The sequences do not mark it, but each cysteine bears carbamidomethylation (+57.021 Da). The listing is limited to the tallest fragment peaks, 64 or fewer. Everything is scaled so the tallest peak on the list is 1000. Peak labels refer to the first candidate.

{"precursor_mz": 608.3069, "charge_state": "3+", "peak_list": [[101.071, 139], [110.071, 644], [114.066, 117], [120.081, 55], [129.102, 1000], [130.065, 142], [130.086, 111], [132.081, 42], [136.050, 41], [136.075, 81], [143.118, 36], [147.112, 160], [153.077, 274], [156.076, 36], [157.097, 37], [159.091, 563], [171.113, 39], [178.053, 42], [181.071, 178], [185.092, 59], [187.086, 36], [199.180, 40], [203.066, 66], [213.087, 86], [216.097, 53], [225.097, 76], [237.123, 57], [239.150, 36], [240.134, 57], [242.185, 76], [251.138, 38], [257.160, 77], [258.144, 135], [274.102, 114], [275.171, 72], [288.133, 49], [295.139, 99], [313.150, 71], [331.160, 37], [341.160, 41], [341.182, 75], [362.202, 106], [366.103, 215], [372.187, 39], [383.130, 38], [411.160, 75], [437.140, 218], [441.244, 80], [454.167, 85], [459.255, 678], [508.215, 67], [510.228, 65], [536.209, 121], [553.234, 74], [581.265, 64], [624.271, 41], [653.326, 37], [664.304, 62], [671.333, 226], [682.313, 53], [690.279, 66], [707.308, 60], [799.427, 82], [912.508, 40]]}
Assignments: 147.112 is y1, 275.171 is y2, 362.202 is y3, 459.255 is y4, 671.333 is y6, 799.427 is y7, 912.508 is y8, 181.071 is b1, 383.130 is b3, 454.167 is b4, 553.234 is b5, 624.271 is b6, 129.102 is y1-H2O, 130.086 is y1-NH3, 257.160 is y2-H2O, 258.144 is y2-NH3, 441.244 is y4-H2O, 653.326 is y6-H2O, 707.308 is b7-H2O, 153.077 is a1, 143.118 is AV-CO internal, 157.097 is PS-CO internal, 171.113 is AV internal, 185.092 is PS internal, 203.066 is SD internal, 213.087 is PD internal, 216.097 is SQ internal, 242.185 is LK internal, 274.102 is SDA internal, 288.133 is TW internal, 295.139 is PSQ-H2O internal, 313.150 is PSQ internal, 341.182 is KPD internal, 101.071 is imm(Q), 110.071 is imm(H), 159.091 is imm(W)
ID: (+43.01)-HSDAVATWLKPDPSQK (probable, 85%)
Modifications: carbamylation on the N-terminus | Formula: C80H123N23O26 | Calculated mass: 1821.9010 Da | Bonds covered: 12 of 15 | From protein: Osteopontin (Spp1, P08721) | Organism: Rattus norvegicus | Neutral mass: 1821.899 Da | Order taken from the database: S2-D3, T7-W8, P11-D12

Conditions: Organism of origin: Rattus norvegicus. The proteins were cleaved with trypsin.